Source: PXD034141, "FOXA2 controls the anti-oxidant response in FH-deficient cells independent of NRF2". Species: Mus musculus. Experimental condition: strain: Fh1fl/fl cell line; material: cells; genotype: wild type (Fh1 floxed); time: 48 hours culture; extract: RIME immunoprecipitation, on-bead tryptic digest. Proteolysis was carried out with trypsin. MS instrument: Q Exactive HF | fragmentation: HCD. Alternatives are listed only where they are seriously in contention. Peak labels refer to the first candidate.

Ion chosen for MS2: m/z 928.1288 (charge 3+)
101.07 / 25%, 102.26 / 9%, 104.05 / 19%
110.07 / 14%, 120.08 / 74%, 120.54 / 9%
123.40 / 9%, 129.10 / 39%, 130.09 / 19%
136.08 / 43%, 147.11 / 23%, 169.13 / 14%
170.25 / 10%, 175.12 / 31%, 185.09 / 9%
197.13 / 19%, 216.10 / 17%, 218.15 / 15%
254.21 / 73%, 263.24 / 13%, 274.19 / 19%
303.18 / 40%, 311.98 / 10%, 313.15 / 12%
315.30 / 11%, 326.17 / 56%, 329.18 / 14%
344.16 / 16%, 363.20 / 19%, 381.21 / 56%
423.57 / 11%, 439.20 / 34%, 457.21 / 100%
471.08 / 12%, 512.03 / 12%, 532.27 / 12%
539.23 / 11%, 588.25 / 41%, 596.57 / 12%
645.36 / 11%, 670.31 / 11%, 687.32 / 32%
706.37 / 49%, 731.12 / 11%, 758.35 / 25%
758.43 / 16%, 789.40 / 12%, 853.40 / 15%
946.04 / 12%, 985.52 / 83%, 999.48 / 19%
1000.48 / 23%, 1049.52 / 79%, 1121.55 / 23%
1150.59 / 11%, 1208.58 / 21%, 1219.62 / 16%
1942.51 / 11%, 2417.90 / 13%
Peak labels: {"y1": 175.12, "y5": 706.37, "y6": 853.40, "y8": 1049.52, "y10": 1219.62, "b3": 326.17, "b4": 457.21, "b5": 588.25, "b6": 687.32, "b7": 758.35, "y6-CH4SO": 789.40, "y8-CH4SO": 985.52, "b4-H2O": 439.20, "a2": 197.13, "int(ITN)": 329.18, "int(PVM[Oxidation])": 344.16, "imm Q": 101.07, "imm M": 104.05, "imm F": 120.08}
Proposed sequence: [Gln->pyro-Glu]-QLTMMVAFTTITNQGLPVM[Oxidation]PTFWR
ID confidence: 90%
Not ruled out: -
Mods: cyclisation to pyroglutamate on the N-terminus and oxidation on M19
Precursor mass error: -1.7 ppm
Intensity explained: 50%
Bonds covered: 10 of 23
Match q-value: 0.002
Protein match: Myb-binding protein 1A (Mybbp1a, Q7TPV4)
Location: 368-391
Stretches of unproven order: Q1-T3, F8-Q14, G15-L16, P17-V18, P20-W23